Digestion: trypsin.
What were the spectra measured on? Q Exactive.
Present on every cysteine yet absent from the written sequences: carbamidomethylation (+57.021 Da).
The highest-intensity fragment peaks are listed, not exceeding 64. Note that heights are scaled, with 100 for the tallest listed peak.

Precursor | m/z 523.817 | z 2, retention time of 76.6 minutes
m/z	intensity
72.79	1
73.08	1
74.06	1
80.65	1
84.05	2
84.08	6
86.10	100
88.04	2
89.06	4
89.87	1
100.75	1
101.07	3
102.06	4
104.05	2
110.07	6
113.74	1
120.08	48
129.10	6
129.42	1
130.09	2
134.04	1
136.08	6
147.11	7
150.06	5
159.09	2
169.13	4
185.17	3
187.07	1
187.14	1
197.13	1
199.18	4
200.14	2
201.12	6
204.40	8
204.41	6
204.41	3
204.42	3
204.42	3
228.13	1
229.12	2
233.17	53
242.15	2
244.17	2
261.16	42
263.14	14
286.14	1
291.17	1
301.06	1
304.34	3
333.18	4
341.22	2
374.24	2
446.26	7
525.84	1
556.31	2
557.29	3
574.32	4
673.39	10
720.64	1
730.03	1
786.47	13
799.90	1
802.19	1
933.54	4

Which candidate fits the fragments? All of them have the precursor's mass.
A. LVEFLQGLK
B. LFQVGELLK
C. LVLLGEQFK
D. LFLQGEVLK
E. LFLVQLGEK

E, that is, LFLVQLGEK. Ion types: b and y; matched: 2 for A, 4 for B, 2 for C, 6 for D and 9 for E.

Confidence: almost certain, 99%
Peak identities:
imm L/I: 86.10
a2+: 233.17
imm F: 120.08
b2+: 261.16
y7+: 786.47
y6+: 673.39
y4+: 446.26
y1+: 147.11
imm K-NH3: 84.08
y1-H2O+: 129.10
imm E: 102.06
y8+: 933.54
y5+: 574.32
y3+: 333.18
imm Q: 101.07
y5-NH3+: 557.29
LVQ internal: 341.22
imm E-H2O: 84.05
y1-NH3+: 130.09
b3+: 374.24
QL internal: 242.15
VQ-CO internal: 200.14
y5-H2O+: 556.31
GE internal: 187.07
VQ internal: 228.13